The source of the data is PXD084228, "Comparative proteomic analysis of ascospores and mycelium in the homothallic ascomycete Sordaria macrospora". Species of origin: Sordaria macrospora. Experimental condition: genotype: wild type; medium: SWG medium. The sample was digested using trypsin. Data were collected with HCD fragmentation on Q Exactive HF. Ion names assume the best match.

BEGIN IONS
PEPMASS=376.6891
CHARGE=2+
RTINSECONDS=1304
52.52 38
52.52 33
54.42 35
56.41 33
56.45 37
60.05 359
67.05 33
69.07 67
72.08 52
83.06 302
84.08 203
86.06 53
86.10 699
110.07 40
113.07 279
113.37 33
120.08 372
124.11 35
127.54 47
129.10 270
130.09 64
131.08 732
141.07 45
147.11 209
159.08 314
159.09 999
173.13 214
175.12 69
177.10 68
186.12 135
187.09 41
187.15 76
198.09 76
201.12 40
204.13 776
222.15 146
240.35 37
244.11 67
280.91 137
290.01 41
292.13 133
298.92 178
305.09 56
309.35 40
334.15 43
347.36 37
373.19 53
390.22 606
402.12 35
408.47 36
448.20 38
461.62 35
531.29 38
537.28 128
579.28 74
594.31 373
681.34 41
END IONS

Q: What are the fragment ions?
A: y(1) +K 147.11, y(2) +G 204.13, y(3) +W 390.22, y(4) +F 537.28, y(5) +G 594.31, y(6) +S 681.34, b(2) +AS 159.08, y(1)-18 129.10, y(1)-17 130.09, y(2)-18 186.12, y(3)-17 373.19, b(2)-18 141.07, b(3)-18 198.09, a(2) 131.08, int WG 244.11, int SGF 292.13, int GFWG 448.20, imm(S) 60.05, imm(K-17) 84.08, imm(F) 120.08, imm(W) 159.09

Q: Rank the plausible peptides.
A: ASGFWGK
Estimated confidence: 0.99

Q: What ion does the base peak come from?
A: At m/z 159.09: imm(W), corresponding to the immonium ion of tryptophan.

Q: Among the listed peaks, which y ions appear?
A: y1, y2, y3, y4, y5 and y6.

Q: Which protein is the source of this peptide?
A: Uncharacterized protein (SMACR_07181, A0A8S8ZLZ4), residues 52 to 58.

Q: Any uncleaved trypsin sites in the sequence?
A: Missed cleavages: none.